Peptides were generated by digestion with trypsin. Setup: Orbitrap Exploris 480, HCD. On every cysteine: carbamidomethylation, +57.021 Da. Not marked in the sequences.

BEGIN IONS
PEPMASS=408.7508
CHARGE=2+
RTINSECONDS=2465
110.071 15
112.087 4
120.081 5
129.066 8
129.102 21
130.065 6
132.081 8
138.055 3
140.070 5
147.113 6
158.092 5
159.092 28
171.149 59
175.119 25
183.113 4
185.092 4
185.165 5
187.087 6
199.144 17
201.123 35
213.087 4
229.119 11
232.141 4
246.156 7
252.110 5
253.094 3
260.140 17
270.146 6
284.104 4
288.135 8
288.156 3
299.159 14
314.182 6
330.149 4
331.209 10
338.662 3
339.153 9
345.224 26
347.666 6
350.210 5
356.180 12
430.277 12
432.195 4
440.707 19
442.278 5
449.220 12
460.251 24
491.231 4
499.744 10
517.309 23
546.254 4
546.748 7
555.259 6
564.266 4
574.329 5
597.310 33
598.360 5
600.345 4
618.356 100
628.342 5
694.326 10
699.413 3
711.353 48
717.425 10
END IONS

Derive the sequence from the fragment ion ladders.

The precursor appears at m/z 408.7508 with charge 2+; its neutral mass is 815.487 Da.

y series, read from the C-terminus, starting from water plus a proton (19.018):
y1 175.119: +156.101 = R
y2 232.141: +57.022 = G
y3 331.209: +99.068 = V
y4 430.277: +99.068 = V
y5 517.309: +87.032 = S
y6 618.356: +101.047 = T
y7 717.425: +99.069 = V
The last y ion falls 99.07 short of MH+, which corresponds to V

Matched to VVTSVVGR, 815.487 Da calc.

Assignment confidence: 0.99
Peak assignments: {"immonium R-NH3": 112.087, "y1-NH3": 158.092, "a2": 171.149, "y1": 175.119, "b2": 199.144, "y2": 232.141, "internal VTS-H2O": 270.146, "internal VTS": 288.156, "y3-NH3": 314.182, "y3": 331.209, "y7-H2O++": 350.210, "y4": 430.277, "y5": 517.309, "y6-H2O": 600.345, "y6": 618.356, "y7-H2O": 699.413, "y7": 717.425}
Likely interfering peptide: VETWNHDVAR, charge 3, m/z 409.54; its peaks: b2 229.119, y2 246.156, y3 345.224, y4 460.251, y5 597.310, y6 711.353